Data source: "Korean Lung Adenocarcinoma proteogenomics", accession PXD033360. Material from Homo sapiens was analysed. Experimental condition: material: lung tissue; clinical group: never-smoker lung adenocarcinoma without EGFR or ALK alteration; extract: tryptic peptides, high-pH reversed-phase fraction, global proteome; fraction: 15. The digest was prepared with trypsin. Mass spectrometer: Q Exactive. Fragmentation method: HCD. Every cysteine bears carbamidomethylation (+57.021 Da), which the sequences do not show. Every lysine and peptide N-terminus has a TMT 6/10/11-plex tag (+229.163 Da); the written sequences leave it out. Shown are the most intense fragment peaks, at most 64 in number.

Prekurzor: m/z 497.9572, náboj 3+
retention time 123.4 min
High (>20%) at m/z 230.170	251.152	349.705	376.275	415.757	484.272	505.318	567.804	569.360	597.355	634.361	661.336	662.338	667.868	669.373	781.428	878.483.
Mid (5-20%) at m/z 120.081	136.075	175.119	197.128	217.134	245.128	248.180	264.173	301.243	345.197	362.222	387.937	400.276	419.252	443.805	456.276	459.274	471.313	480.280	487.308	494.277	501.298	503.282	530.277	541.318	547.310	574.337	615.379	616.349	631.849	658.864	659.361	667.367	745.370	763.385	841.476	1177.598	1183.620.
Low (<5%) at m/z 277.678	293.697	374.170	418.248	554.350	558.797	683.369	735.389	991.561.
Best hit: DRLPFEEK (very strong)
Calculated monoisotopic mass: 1490.8499 Da; Cleavages seen: 7 of 7; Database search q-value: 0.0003
Ion assignments:
120.081,immonium F
217.134,internal PF-CO
230.170,intact tag
245.128,internal PF
251.152,b2^2
345.197,b1
374.170,internal PFE
376.275,y1
484.272,b2-NH3
487.308,y2-H2O
494.277,b6^2
501.298,b2
505.318,y2
558.797,b7^2
574.337,y7^2
597.355,b3-NH3
616.349,y3-H2O
634.361,y3
781.428,y4
841.476,b5-NH3
878.483,y5
991.561,y6